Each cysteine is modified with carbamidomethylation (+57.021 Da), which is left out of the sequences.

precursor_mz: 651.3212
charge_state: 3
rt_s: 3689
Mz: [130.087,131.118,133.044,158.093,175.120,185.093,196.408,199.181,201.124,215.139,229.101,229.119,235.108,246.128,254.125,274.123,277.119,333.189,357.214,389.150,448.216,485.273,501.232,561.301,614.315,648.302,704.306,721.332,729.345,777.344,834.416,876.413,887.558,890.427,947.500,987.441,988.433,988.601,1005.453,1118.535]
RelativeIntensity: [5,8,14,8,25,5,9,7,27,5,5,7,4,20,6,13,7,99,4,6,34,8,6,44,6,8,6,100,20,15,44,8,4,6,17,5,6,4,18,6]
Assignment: DLKQEDFELLCLDGTR - 99%
Modifications: only the fixed ones
Calculated mass: 1950.9357 Da
Bond coverage: 13 of 15
Protein: Lactotransferrin (LTF, O77811)
Protein positions: 569-584
Species: Equus caballus
Precursor neutral mass: 1950.942 Da
Order taken from the database: D1-L2, G14-T15
Assignments: 721.33 (y6), 333.19 (y3), 561.30 (y5), 834.42 (y7), 448.22 (y4), 201.12 (a2), 175.12 (y1), 246.13 (int. LC-CO), 729.35 (b6), 1005.45 (b8), 947.50 (y8), 133.04 (Imm-C(cam)), 274.12 (int. LC), 485.27 (b4), 158.09 (y1-NH3), 876.41 (b7), 229.12 (b2), 277.12 (int. FE), 704.31 (y6-NH3), 1118.54 (b9), 389.15 (int. CLD), 988.43 (b8-NH3), 614.32 (b5), 501.23 (int. KQED), 987.44 (b8-H2O), 357.21 (b3)

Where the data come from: Sample from Equus caballus. Sample details: material: dental pulp of cheek tooth; extract: guanidine hydrochloride extract. Digest: trypsin. Instrument = Q Exactive HF.